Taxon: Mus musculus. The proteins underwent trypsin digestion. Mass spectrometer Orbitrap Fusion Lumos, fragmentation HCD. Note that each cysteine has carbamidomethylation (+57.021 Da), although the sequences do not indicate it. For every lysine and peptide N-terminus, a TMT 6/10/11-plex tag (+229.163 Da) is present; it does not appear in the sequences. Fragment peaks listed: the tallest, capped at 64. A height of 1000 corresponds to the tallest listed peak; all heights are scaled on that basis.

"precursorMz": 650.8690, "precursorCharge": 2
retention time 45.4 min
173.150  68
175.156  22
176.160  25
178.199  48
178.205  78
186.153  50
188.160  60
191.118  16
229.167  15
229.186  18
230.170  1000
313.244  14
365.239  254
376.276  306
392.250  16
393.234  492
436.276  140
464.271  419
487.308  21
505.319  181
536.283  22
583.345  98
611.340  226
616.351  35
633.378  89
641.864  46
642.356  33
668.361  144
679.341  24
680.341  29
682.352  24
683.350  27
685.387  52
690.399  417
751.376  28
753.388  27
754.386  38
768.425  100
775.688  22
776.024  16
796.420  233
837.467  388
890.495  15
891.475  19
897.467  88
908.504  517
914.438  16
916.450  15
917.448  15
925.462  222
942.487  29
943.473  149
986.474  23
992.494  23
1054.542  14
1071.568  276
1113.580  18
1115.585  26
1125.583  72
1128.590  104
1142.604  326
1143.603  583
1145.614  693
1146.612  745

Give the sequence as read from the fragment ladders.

At charge 2+, a precursor m/z of 650.8690 gives a neutral mass of 1299.723 Da.

y series from the C-terminal end, starting value H2O + H+ (19.018):
y1 376.276: +357.258 = K(+229.16)
y2 505.319: +129.043 = E
y3 633.378: +128.059 = Q
y4 690.399: +57.021 = G
y5 837.467: +147.068 = F
y6 908.504: +71.037 = A
How far from the last y ion to MH+? 392.23 = Y with the terminal +229.16

For the b series, read from the N-terminus and start from a proton (1.007):
b1 393.234: +392.227 = Y with the terminal +229.16
b2 464.271: +71.037 = A
b3 611.340: +147.069 = F
b4 668.361: +57.021 = G
b5 796.420: +128.059 = Q
b6 925.462: +129.042 = E
The whole peptide (MH+ - H2O) lies 357.26 above the last b ion, matching K(+229.16)

The matched sequence, YAFGQEK, has a theoretical mass of 1299.723 Da.

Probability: 0.99
Ion assignments:
y(1)	376.276
y(2)	505.319
y(3)	633.378
y(4)	690.399
y(5)	837.467
y(6)	908.504
b(1)	393.234
b(2)	464.271
b(3)	611.340
b(4)	668.361
b(5)	796.420
b(6)	925.462
y(2)-H2O	487.308
y(3)-NH3	616.351
y(6)-H2O	890.495
y(6)-NH3	891.475
a(1)	365.239
a(2)	436.276
a(3)	583.345
a(5)	768.425
a(6)	897.467
precursor-H2O++	641.864
precursor-NH3++	642.356
intact tag	230.170